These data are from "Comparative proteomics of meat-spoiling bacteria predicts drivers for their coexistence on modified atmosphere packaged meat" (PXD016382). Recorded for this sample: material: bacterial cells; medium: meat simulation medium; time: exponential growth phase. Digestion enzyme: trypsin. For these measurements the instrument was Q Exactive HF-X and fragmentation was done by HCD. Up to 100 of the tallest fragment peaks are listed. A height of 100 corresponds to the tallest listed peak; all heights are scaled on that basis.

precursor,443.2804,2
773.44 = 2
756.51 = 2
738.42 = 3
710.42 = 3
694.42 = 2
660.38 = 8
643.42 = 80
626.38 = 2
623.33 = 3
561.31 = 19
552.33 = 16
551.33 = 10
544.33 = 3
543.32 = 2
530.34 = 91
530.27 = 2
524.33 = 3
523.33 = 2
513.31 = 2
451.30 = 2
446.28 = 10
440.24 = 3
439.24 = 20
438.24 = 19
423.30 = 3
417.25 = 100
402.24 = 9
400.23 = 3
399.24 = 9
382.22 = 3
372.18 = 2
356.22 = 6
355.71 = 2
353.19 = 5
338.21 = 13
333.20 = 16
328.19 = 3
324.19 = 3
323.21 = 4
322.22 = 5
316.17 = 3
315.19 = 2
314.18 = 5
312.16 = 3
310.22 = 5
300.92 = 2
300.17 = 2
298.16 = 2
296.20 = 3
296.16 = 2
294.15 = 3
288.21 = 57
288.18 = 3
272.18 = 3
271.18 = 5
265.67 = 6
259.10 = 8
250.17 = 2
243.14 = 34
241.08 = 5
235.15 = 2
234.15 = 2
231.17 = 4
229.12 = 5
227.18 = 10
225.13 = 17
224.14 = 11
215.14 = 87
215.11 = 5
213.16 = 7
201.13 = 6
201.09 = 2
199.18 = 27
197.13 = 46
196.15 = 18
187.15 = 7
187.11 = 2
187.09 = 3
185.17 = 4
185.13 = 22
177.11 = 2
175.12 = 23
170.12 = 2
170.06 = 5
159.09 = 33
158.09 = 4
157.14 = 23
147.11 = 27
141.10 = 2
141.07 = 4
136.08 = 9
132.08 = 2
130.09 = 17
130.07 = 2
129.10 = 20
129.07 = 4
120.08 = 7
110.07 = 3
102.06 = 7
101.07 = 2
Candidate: ELLLELR (60%) or ELLIEIR (35%)
These differ only by I and L, which have the same mass.
Precursor neutral mass: 884.546 Da
Annotation for the first candidate: [(102.06, "a_1"), (158.09, "y_1-NH3"), (175.12, "y_1"), (199.18, "int. LL-CO"), (215.14, "a_2"), (225.13, "b_2-H2O"), (227.18, "int. LL"), (243.14, "b_2"), (265.67, "y_4++"), (271.18, "y_2-NH3"), (288.21, "y_2"), (322.22, "y_5++"), (338.21, "b_3-H2O"), (356.22, "b_3"), (399.24, "y_3-H2O"), (417.25, "y_3"), (451.30, "b_4-H2O"), (513.31, "y_4-NH3"), (530.34, "y_4"), (643.42, "y_5"), (756.51, "y_6")]